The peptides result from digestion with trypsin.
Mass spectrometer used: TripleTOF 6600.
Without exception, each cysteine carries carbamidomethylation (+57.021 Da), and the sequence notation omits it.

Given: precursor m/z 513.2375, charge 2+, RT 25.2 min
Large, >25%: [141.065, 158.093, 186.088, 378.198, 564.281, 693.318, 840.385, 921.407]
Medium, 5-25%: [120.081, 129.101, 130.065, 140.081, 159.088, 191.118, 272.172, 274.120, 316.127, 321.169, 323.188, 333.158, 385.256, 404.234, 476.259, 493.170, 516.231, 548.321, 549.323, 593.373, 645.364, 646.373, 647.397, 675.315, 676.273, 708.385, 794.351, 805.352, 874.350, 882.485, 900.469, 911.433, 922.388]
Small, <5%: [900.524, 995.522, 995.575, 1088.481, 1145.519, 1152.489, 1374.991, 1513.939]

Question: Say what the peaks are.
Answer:
Imm-F 120.081
a2+ 158.093
b2+ 186.088
b3-NH3+ 316.127
b3+ 333.158
y4+ 378.198
y5+ 564.281
y6-H2O+ 675.315
y6+ 693.318
y7+ 840.385
y8+ 911.433

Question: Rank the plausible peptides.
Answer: NAFEWGSSK
Confidence: 0.99

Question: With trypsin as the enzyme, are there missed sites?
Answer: None.

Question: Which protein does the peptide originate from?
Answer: folate gamma-glutamyl hydrolase (LOC101490861, A0A1S2XGH3), residues 274 to 282.

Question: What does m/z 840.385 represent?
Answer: You are looking at y7+ at m/z 840.385, which corresponds to the last 7 residues (FEWGSSK), charge 1+.